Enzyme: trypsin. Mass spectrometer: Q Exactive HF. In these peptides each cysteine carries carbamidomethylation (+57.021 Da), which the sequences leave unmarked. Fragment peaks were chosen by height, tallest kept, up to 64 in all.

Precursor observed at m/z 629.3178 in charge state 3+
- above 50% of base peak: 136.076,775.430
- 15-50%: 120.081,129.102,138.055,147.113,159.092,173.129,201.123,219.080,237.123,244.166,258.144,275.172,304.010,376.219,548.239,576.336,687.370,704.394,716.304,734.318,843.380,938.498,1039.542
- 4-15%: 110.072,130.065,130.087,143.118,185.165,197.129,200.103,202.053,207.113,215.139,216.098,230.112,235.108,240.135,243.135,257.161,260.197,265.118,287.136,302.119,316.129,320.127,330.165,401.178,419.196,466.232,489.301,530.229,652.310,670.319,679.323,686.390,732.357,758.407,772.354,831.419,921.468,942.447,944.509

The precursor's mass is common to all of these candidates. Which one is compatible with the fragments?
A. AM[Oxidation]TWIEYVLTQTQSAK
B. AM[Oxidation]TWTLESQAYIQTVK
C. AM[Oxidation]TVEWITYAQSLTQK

C, i.e. AM[Oxidation]TVEWITYAQSLTQK. The number of matched b and y ions is 3 for A, 4 for B and 14 for C.

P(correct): 0.99
Fragment assignments: 136.076: immonium Y, 775.430: y7, 237.123: int TY-CO, 376.219: y3, 576.336: y5, 1039.542: y9, 938.498: y8, 129.102: y1-H2O, 159.092: immonium W, 704.394: y6, 734.318: b6, 201.123: int TV, 687.370: y6-NH3, 147.113: y1, 173.129: int TV-CO, 258.144: y2-NH3, 716.304: b6-H2O, 219.080: b2, 275.172: y2, 548.239: b5, 287.136: int AQS, 265.118: int TY, 530.229: b5-H2O, 302.119: b3-H2O, 489.301: y4, 670.319: b6-CH4SO, 230.112: int TQ, 130.087: y1-NH3, 921.468: y8-NH3, 207.113: int YA-CO, 257.161: y2-H2O, 215.139: int IT, 197.129: int IT-H2O, 316.129: int EW, 216.098: int QS, 200.103: int AQ, 758.407: y7-NH3, 419.196: b4, 330.165: int TVE, 235.108: int YA, 320.127: b3